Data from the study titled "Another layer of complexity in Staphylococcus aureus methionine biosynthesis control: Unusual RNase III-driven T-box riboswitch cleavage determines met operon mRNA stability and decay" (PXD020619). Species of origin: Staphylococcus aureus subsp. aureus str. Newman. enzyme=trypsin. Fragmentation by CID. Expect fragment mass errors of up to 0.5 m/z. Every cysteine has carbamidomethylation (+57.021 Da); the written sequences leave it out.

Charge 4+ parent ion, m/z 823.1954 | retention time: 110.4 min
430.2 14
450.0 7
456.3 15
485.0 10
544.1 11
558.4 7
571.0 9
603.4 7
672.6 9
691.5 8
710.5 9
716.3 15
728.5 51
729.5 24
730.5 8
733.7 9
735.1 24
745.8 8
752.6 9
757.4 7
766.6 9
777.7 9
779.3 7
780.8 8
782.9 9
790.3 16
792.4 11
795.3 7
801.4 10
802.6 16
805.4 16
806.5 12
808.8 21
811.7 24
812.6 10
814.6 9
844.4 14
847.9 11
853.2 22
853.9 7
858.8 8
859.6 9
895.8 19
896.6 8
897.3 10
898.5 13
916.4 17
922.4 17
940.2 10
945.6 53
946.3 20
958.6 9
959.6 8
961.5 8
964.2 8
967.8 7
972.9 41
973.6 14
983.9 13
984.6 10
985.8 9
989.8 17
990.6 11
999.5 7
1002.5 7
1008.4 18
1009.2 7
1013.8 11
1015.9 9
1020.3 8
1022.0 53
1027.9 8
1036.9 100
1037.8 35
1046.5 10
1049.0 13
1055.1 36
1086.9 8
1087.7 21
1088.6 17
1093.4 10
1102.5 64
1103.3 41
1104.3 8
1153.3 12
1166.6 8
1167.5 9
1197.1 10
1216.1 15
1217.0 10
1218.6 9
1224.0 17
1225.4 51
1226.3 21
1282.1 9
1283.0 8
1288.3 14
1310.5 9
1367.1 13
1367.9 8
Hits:
#1 KVIDFLQNEMGATNIRFPETSGIGIKPVSK: 99%
Calculated mass: 3288.7540 Da
Cleavages seen: 20 of 29
Protein match: Isocitrate dehydrogenase [NADP] (icd, P65099)
Position in protein: 164-193
Species: Staphylococcus aureus
Precursor neutral mass: 3288.752 Da
Assignments: y4 at 430.2, y5 at 558.4, y7 at 728.5, y9 at 898.5, y9²⁺ at 450.0, y11 at 1086.9, y15²⁺ at 808.8, y18²⁺ at 972.9, y19²⁺ at 1008.4, y20²⁺ at 1036.9, y22²⁺ at 1166.6, y23²⁺ at 1224.0, y26³⁺ at 945.6, y28³⁺ at 1022.0, y29³⁺ at 1055.1, b4 at 456.3, b5 at 603.4, b6 at 716.3, b7 at 844.4, b8 at 958.6, b10 at 1218.6, b17²⁺ at 989.8, b20²⁺ at 1153.3, b22²⁺ at 1225.4, b24²⁺ at 1310.5, y7-H2O at 710.5, b19²⁺ or y21²⁺ at 1102.5, y7 iso1 at 729.5